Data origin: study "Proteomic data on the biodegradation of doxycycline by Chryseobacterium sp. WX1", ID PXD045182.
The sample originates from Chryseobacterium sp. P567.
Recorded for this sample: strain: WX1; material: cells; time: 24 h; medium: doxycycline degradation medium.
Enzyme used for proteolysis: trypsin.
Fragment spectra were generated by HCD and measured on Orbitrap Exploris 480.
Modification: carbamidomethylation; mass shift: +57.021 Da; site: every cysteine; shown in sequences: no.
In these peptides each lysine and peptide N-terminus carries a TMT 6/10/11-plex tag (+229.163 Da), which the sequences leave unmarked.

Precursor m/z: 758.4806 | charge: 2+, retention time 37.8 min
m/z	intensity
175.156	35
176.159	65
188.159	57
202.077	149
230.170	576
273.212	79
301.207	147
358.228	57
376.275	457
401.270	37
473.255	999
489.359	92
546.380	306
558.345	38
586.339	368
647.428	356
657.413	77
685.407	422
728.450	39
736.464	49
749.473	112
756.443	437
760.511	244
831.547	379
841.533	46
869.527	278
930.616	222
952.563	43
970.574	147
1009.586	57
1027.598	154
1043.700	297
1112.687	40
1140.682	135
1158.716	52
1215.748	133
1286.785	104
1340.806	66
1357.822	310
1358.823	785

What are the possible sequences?
AGDIVALTGIK
Probability correct: 99%
Next best: none found

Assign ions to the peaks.
y1 (376.275), y2 (489.359), y3 (546.380), y4 (647.428), y5 (760.511), y6 (831.547), y7 (930.616), y8 (1043.700), y10 (1215.748), b1 (301.207), b2 (358.228), b3 (473.255), b4 (586.339), b5 (685.407), b6 (756.443), b7 (869.527), b8 (970.574), b9 (1027.598), b10 (1140.682), b8-H2O (952.563), b9-H2O (1009.586), a1 (273.212), a4 (558.345), a5 (657.413), a6 (728.450), a7 (841.533), a10 (1112.687), prec-H2O^2 (749.473), cleaved tag (230.170)

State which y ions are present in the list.
y1, y2, y3, y4, y5, y6, y7, y8 and y10.

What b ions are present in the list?
b1, b2, b3, b4, b5, b6, b7, b8, b9 and b10.